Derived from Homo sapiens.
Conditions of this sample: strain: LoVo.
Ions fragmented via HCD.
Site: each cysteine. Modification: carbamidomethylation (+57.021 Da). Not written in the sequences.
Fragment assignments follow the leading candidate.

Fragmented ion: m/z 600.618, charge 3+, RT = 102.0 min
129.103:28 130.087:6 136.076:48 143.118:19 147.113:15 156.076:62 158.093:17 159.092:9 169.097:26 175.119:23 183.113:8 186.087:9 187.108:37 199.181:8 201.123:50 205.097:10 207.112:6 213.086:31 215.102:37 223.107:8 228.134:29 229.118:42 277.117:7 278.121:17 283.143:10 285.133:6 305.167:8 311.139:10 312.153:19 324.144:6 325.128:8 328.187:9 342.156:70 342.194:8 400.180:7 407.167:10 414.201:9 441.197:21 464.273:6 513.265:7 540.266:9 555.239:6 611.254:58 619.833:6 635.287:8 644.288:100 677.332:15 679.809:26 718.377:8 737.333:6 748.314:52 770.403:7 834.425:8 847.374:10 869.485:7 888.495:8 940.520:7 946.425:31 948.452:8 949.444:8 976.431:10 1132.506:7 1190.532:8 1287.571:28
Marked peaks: 156.076 (y1 +H); 342.156 (y2 +W); 611.254 (y5 +GPD); 748.314 (y6 +H); 847.374 (y7 +V); 976.431 (y8 +E); 1190.532 (y10 +DV); 1287.571 (y11 +P); 644.288 (y11^2); 679.809 (y12^2 +A); 215.102 (b2 +VD); 328.187 (b3 +I); 513.265 (b5 +NA); 324.144 (y2-H2O); 635.287 (y11-H2O^2); 187.108 (a2); 158.093 (internal NA-CO); 169.097 (internal AP); 186.087 (internal NA); 201.123 (internal DI-CO); 213.086 (internal PD); 228.134 (internal IN); 229.118 (internal DI); 312.153 (internal PDV); 407.167 (internal HGPD); 414.201 (internal DINA); 441.197 (internal PDVE); 540.266 (internal PDVEV); 159.092 (immonium W)
Peptide: VDINAPDVEVHGPDWH
Match probability: 0.99
Theoretical neutral mass: 1798.8275 Da | Backbone bonds with an ion: 11 of 15 | Taxon: Homo sapiens